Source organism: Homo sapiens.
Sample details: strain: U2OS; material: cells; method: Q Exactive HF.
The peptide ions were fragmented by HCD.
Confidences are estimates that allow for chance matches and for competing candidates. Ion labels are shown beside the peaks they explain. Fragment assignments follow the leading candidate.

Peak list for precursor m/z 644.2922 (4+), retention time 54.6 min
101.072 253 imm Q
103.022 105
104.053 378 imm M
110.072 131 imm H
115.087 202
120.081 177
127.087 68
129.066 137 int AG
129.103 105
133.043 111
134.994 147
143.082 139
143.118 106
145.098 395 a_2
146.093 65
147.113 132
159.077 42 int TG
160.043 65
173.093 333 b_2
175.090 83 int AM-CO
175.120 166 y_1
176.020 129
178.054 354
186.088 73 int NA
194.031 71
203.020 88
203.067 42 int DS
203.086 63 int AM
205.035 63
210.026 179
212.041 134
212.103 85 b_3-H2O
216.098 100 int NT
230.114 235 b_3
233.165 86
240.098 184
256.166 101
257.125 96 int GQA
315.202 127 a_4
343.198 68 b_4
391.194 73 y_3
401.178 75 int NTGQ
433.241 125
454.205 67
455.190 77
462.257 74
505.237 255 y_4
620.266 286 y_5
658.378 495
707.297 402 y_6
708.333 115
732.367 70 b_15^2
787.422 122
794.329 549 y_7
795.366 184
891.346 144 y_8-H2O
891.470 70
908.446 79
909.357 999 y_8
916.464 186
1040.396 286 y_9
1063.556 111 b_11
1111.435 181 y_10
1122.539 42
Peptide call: TAGINADGHLINTGQAMDSSDNSER - 99%
Formula: C101H164N34O43S | Share of listed intensity explained: 58% | Source protein: Transcription factor Sp3 (SP3, Q02447) | Species: Homo sapiens | Neutral mass: 2573.140 Da | Order not shown by the fragments: T1-A2, N5-I11, N12-Q15, S23-E24